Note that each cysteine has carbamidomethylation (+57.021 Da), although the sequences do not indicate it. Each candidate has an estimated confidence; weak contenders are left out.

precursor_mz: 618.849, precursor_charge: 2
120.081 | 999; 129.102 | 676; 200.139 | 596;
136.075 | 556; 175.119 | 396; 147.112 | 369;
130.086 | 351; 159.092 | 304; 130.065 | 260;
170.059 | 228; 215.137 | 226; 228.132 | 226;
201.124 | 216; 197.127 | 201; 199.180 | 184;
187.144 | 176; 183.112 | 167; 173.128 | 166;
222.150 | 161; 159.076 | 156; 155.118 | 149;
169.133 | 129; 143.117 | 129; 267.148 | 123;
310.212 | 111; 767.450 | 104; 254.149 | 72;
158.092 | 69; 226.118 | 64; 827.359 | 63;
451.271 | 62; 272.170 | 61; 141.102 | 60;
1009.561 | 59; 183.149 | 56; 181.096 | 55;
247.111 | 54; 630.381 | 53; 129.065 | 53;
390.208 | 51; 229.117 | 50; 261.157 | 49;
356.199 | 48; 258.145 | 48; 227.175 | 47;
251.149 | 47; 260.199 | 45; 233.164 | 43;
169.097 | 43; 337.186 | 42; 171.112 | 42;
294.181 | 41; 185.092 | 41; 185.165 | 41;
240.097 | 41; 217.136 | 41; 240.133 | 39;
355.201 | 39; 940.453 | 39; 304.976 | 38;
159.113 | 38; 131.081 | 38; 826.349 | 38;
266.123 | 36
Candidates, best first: {"NILEHLEQLK": "secure"}
Elemental formula: C55H93N15O17 | Calculated mass: 1235.6874 Da | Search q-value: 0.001 | Taxon: Mus musculus | Order not shown by the fragments: N1-I2, L3-E4, L6-Q8
Assigned peaks: {"y1-H2O": 129.102, "y1-NH3": 130.086, "y1": 147.112, "a2": 200.139, "b2": 228.132, "y2": 260.199, "y5": 630.381, "y6": 767.450, "y8": 1009.561}

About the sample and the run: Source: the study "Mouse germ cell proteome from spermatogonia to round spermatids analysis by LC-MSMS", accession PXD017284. The sample is from Mus musculus. The sample: material: male germ cells; fraction: fraction 3. The protease here was trypsin. MS/MS on Q Exactive HF, fragmentation by HCD.